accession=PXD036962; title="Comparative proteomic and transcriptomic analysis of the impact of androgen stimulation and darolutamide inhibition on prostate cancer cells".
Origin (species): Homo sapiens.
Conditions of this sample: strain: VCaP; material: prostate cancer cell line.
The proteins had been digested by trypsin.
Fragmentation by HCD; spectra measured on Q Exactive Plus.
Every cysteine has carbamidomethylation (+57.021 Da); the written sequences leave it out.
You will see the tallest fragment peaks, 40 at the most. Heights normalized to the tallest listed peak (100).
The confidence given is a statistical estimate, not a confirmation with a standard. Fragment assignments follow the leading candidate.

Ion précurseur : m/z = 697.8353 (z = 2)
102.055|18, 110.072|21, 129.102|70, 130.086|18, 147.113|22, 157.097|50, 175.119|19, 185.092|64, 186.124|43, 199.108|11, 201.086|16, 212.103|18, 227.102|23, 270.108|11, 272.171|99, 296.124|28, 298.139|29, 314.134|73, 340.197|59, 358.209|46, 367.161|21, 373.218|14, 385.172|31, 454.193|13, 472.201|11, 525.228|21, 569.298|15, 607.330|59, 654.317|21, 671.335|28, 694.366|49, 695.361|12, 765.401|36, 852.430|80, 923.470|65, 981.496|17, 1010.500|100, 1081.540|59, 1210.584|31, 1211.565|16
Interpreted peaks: 175.119 y1 +R | 272.171 y2 +P | 373.218 y3 +T | 607.330 y5 +PH | 694.366 y6 +S | 765.401 y7 +A | 852.430 y8 +S | 923.470 y9 +A | 1010.500 y10 +S | 1081.540 y11 +A | 1210.584 y12 +E | 654.317 y13^2+ +P | 185.092 b2 +SP | 314.134 b3 +E | 385.172 b4 +A | 472.201 b5 +S | 296.124 b3-H2O | 367.161 b4-H2O | 454.193 b5-H2O | 525.228 b6-H2O | 157.097 a2 | 199.108 int(TP) | 201.086 int(EA) | 227.102 int(PE) | 298.139 int(PEA) | 102.055 imm(E) | 110.072 imm(H)
Ranked matches:
- SPEASASASPHTPR, 0.99
Formula: C57H91N19O22 | Mass error: -1.8 ppm | Intensity explained: 74% | Bond coverage: 12 of 13 | Source protein: Protein Shroom3 (SHROOM3, Q8TF72) | Residues: 970-983 | Protein's organism: Homo sapiens